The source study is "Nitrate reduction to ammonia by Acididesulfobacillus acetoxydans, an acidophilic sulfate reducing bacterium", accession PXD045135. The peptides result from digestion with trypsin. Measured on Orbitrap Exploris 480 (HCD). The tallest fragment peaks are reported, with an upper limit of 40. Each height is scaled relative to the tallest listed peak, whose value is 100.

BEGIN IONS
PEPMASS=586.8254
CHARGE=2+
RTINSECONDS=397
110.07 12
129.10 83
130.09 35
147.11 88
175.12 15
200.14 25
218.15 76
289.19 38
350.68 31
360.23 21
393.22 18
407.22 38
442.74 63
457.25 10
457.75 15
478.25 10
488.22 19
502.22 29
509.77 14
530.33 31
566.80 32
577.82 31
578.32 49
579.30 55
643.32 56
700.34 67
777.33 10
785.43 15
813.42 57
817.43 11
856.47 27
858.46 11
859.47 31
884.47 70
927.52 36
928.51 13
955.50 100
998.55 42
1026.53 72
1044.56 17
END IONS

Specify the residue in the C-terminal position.
Lysine (K).

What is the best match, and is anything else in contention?
- RTAAQDGLAAAK (very high)

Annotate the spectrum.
[(147.11, "y1"), (218.15, "y2"), (289.19, "y3"), (360.23, "y4"), (530.33, "y6"), (643.32, "b6"), (700.34, "b7"), (350.68, "b7^2+"), (813.42, "b8"), (407.22, "b8^2+"), (884.47, "b9"), (442.74, "b9^2+"), (955.50, "b10"), (478.25, "b10^2+"), (1026.53, "b11"), (129.10, "y1-H2O"), (130.09, "y1-NH3"), (200.14, "y2-H2O"), (998.55, "y11-H2O"), (785.43, "a8"), (856.47, "a9"), (577.82, "precursor-H2O^2+"), (578.32, "precursor-NH3^2+")]